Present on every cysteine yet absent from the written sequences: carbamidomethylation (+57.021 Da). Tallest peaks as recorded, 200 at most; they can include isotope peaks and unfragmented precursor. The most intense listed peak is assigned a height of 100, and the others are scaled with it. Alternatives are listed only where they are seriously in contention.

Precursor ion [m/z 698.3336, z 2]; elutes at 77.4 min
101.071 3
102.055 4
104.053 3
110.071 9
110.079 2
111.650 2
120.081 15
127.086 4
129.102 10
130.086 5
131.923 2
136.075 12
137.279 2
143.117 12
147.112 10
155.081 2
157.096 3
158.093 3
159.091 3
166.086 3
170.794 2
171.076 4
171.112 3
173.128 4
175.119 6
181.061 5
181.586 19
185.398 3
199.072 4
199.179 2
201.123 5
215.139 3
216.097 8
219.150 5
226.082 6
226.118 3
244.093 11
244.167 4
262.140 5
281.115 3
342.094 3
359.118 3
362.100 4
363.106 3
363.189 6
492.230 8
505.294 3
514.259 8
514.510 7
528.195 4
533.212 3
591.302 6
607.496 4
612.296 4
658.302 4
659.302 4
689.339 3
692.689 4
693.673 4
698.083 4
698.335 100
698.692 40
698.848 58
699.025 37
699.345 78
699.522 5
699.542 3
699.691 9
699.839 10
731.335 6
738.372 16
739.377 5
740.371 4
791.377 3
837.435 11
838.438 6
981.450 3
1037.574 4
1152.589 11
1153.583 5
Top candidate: NEDSLVFVQ(+0.98)TDK
ID confidence: very high, 99%
Modifications: deamidation on Q9
Calculated monoisotopic mass: 1394.6565 Da
Error: -2.8 ppm
Share of listed intensity explained: 36%
Cleavages seen: 9 of 11
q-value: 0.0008
Species: Homo sapiens
Explained peaks: y1 147.112 | y2 262.140 | y3 363.189 | y4 492.230 | y5 591.302 | y6 738.372 | y7 837.435 | y10 1152.589 | b2 244.093 | b3 359.118 | b6 658.302 | y1-H2O 129.102 | y1-NH3 130.086 | b2-H2O 226.082 | b3-NH3 342.094 | a2 216.097 | precursor-H2O++ 689.339 | precursor++ 698.335 | imm E 102.055 | imm F 120.081 | y6 isotope 739.377 | y7 isotope 838.438 | y10 isotope 1153.583

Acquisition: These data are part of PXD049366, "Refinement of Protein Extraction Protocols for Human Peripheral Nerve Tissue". Sample origin: Homo sapiens. Sample conditions: material: sural nerve tissue, fresh frozen; extract: RIPA buffer then 8 M urea, Bullet Blender; dose: 4700 µg tissue. Protein digestion was performed with trypsin. These are HCD spectra acquired on Orbitrap Eclipse.